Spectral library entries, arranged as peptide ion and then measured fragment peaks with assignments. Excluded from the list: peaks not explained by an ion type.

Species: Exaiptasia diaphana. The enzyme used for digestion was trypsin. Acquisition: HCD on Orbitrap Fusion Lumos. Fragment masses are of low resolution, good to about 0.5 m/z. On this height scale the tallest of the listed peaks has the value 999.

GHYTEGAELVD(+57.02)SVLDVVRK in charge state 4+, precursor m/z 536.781
136.1  226 = imm Y
147.0  239 = y1+
358.1  243 = b3+
423.1  494 = b8++
441.1  279 = b4-H2O+
458.3  325 = y8++
544.4  999 = y9++
593.6  465 = y10++
616.3  323 = y5+
645.2  541 = b6+
650.5  673 = y11++
714.9  472 = y12++
716.2  489 = b7+
717.2  274 = b7+ iso1
729.4  558 = y6+
730.4  343 = y6+ iso1
828.4  243 = y7+
845.2  636 = b8+
846.2  305 = b8+ iso1
915.4  312 = y8+
958.3  209 = b9+
Certainty: 90%

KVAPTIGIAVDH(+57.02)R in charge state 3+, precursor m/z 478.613
175.1  596 = y1+
200.1  307 = a2+
299.1  367 = b3+
369.1  533 = y2+
469.5  496 = y8++
484.2  467 = y3+
568.5  453 = y10++
583.3  325 = y4+
630.3  999 = b12++
654.3  439 = y5+
655.2  238 = y5+ iso1
824.3  263 = y7+
Certainty: 90%